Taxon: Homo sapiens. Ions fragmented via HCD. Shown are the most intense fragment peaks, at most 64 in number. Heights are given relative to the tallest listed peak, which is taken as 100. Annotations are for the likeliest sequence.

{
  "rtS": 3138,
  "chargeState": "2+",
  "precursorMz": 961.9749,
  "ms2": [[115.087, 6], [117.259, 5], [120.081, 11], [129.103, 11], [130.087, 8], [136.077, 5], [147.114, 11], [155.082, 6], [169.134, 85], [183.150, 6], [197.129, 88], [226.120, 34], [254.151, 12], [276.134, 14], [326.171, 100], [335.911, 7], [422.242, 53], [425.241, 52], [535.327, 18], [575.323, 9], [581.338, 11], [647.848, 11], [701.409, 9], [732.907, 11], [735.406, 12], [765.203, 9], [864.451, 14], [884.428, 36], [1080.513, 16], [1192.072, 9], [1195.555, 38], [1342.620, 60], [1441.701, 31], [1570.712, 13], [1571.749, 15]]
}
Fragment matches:
m/z 120.08: imm(F)
m/z 129.10: a2
m/z 130.09: y1-NH3
m/z 147.11: y1
m/z 254.15: b3
m/z 326.17: internal-PVE
m/z 422.24: y3
m/z 425.24: internal-VPVE
m/z 535.33: y4
m/z 581.34: b6
m/z 735.41: y6
m/z 864.45: y7
m/z 1080.51: y9
m/z 1195.56: y10
m/z 1342.62: y11
m/z 1441.70: y12
Top candidate: GVPVEVFDSEEAEIFQK
Probability: 99%
Modified residues: none; Theoretical neutral mass: 1921.9309 Da; Precursor mass error: +2.2 ppm; Taxon: Homo sapiens; Residues the ladder does not order: G1-P3, V4-E5, S9-E10, A12-E13, F15-Q16